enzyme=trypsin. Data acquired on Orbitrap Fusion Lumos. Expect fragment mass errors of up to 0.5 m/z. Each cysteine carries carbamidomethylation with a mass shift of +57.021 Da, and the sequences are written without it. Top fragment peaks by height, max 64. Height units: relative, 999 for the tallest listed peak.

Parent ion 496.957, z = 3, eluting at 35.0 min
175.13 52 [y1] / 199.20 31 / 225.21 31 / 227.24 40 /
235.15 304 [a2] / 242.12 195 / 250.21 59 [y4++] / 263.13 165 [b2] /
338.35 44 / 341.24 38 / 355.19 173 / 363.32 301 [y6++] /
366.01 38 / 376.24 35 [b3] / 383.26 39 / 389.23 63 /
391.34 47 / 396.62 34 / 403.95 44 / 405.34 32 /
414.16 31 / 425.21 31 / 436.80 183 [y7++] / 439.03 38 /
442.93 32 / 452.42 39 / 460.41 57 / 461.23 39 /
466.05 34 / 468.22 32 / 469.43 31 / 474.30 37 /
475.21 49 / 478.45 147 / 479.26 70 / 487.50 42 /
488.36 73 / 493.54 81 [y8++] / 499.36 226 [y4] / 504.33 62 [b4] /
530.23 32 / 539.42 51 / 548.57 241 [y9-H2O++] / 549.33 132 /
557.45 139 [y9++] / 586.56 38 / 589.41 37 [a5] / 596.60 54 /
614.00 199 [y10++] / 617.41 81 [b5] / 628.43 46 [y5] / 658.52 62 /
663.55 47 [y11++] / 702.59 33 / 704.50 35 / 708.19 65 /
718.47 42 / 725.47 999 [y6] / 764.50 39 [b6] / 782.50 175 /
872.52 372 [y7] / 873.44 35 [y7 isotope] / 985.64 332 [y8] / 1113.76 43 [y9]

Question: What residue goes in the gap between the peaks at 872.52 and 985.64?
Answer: Spacing 113.12 -> leucine or isoleucine (L/I), residue mass 113.08.

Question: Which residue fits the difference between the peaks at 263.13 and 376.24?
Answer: The peaks are 113.11 apart, matching leucine or isoleucine (L/I) with residue mass 113.08.

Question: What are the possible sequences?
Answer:
1. YVIQLFPEPVKR (0.99)

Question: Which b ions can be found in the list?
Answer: b2, b3, b4, b5 and b6.

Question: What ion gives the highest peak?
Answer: That peak, m/z 725.47, is y6: the last 6 residues (PEPVKR), charge 1+.